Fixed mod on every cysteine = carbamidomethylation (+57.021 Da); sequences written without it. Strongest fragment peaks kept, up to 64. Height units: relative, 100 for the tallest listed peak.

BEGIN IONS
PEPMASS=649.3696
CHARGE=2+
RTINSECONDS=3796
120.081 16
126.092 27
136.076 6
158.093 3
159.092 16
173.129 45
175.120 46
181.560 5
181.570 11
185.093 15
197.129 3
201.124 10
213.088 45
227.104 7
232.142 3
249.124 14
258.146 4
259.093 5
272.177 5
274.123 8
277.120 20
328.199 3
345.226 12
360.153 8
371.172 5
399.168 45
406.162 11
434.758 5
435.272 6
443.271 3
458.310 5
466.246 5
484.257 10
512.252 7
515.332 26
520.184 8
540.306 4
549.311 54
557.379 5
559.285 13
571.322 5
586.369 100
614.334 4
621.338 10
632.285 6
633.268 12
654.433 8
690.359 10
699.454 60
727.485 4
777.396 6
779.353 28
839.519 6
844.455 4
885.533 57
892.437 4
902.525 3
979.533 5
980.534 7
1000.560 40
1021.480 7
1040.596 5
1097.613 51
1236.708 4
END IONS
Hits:
#1 SLPDWIAK[Acetyl]K[Acetyl]R	0.90
Molecular formula: C60H96N16O16; Calculated monoisotopic mass: 1296.7190 Da; Error: +4.3 ppm; Matched intensity: 68%; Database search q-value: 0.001; From protein: Ribosome biogenesis protein ENP2 (ENP2, P48234); Location: 24-33
Annotation: {"175.120": "y1", "345.226": "y2", "515.332": "y3", "586.369": "y4", "699.454": "y5", "885.533": "y6", "443.271": "y6++", "1000.560": "y7", "1097.613": "y8", "549.311": "y8++", "201.124": "b2", "158.093": "y1-NH3", "328.199": "y2-NH3", "434.758": "y6-NH3++", "540.306": "y8-H2O++", "173.129": "a2", "185.093": "PD-CO internal", "213.088": "PD internal", "399.168": "PDW internal", "512.252": "LPDW internal", "126.092": "imm K(ac)-NH3", "159.092": "imm W"}

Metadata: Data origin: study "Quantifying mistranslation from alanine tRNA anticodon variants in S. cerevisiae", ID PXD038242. Species sampled: Saccharomyces cerevisiae. Sample conditions: material: cells; medium: medium lacking leucine and uracil. Peptides were produced with trypsin as the protease. Fragmentation by HCD; spectra measured on Orbitrap Eclipse.